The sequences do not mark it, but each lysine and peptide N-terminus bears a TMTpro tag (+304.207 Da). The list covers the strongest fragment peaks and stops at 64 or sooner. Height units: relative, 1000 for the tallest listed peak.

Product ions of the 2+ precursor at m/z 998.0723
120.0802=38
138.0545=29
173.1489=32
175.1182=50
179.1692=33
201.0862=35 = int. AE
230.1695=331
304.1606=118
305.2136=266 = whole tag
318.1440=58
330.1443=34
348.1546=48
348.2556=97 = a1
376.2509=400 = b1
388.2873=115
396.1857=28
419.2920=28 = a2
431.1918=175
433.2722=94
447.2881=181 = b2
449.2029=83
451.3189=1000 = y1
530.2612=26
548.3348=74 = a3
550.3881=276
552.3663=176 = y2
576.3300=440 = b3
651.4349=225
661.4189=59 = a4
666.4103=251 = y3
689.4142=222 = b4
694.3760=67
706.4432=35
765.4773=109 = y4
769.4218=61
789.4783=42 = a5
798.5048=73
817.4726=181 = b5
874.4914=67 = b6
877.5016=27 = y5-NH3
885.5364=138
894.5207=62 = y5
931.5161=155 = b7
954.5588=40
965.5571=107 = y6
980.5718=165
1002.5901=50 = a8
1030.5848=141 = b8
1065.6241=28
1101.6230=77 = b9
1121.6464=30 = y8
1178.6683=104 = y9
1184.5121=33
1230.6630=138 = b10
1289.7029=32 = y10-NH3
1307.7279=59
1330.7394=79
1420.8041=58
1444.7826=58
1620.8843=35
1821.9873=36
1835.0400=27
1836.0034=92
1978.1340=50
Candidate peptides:
  AAELQGGVAEVNTK | confident, 99%
Modifications: only the fixed ones
Chemical formula: C74[13C]14H149N19[15N]4O28
Intensity explained: 61%
Backbone bonds with an ion: 13 of 13
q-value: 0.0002
Species: Mus musculus
Measured neutral mass: 1994.130 Da
Order not shown by the fragments: none

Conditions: The sample was obtained from Mus musculus. The sample: strain: C57BL/6J; genotype: wild type; mixed in run: ages 6, 15, 24 and 30 months. Proteolysis was carried out with trypsin. MS instrument: Orbitrap Fusion Lumos.